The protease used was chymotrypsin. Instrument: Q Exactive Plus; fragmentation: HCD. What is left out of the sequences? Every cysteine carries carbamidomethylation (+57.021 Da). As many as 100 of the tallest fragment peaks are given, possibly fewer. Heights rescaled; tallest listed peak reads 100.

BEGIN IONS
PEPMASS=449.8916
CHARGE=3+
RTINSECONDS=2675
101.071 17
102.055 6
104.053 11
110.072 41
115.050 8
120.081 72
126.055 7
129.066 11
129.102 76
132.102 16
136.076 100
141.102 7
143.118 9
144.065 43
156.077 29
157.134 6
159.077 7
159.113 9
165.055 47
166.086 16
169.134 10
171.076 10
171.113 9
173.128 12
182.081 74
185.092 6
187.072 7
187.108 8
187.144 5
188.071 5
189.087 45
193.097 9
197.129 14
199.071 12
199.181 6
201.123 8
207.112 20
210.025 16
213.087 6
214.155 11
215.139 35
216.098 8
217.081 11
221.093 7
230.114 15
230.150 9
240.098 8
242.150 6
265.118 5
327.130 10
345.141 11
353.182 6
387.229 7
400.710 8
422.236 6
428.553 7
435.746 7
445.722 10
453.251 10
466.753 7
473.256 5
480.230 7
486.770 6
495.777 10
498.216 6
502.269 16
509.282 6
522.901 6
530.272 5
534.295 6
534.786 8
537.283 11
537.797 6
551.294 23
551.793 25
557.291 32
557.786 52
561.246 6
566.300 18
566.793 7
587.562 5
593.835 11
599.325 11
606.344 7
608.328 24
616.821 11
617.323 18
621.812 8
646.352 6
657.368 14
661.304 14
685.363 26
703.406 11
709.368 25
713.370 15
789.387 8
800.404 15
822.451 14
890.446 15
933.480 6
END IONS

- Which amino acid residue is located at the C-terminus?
  The residue is tyrosine (Y).

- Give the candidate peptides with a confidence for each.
  DTQITKKMGYY
Est. probability: 99%

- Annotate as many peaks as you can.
  y1 = 182.081 | y5 = 661.304 | y6 = 789.387 | y7 = 890.446 | y7^2 = 445.722 | y9^2 = 566.300 | y10^2 = 616.821 | b2 = 217.081 | b3 = 345.141 | b9^2 = 502.269 | y9-H2O^2 = 557.291 | y9-NH3^2 = 557.786 | b2-H2O = 199.071 | b3-H2O = 327.130 | a2 = 189.087 | int. KMGY = 480.230 | imm(Q) = 101.071 | imm(M) = 104.053 | imm(Y) = 136.076

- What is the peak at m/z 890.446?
  m/z 890.446 is assigned as y7, that is, the last 7 residues (TKKMGYY), charge 1+.

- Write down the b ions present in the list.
  b2, b3 and b9.

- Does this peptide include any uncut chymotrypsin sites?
  1 found, after Y10.